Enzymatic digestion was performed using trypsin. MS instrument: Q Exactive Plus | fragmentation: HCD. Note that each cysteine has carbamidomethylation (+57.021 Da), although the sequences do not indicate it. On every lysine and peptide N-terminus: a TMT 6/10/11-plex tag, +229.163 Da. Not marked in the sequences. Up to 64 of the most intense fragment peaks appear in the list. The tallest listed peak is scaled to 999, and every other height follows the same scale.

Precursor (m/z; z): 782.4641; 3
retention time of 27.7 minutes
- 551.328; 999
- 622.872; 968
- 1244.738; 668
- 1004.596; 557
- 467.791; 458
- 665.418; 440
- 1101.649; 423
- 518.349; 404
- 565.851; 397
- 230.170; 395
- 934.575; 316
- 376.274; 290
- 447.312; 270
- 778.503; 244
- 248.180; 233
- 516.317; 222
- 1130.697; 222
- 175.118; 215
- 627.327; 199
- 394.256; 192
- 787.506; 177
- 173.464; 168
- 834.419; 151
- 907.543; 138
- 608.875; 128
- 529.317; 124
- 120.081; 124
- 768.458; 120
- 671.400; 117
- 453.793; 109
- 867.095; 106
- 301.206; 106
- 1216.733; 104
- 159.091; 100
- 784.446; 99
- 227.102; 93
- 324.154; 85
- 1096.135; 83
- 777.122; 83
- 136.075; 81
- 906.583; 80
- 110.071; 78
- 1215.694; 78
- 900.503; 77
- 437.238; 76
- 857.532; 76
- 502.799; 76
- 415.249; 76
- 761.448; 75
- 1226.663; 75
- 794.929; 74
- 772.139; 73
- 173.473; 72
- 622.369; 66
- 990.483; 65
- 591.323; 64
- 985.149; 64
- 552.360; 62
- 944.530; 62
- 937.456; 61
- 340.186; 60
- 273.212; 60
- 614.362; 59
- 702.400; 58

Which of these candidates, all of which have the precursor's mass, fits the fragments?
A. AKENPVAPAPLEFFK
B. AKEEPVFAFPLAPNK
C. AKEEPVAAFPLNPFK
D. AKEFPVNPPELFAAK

D, i.e. AKEFPVNPPELFAAK. Matched b and y fragment ions: 4 for A, 4 for B, 4 for C and 23 for D.

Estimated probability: 0.99
Annotated peaks: 551.328: y8++; 622.872: b7++; 1244.738: b7+; 1004.596: y7+; 467.791: b4++; 665.418: y4+; 1101.649: y8+; 518.349: y3+; 565.851: b6++; 230.170: cleaved tag; 934.575: b4+; 376.274: y1+; 447.312: y2+; 778.503: y5+; 516.317: b5++; 1130.697: b6+; 394.256: b3++; 787.506: b3+; 907.543: y6+; 120.081: immonium F; 671.400: b8++; 301.206: b1+; 784.446: b10++; 227.102: int. PE; 324.154: int. PPE; 906.583: a4+; 1215.694: y9+; 437.238: int. PPEL; 502.799: y7++; 340.186: int. PEL; 273.212: a1+; 614.362: b7-NH3++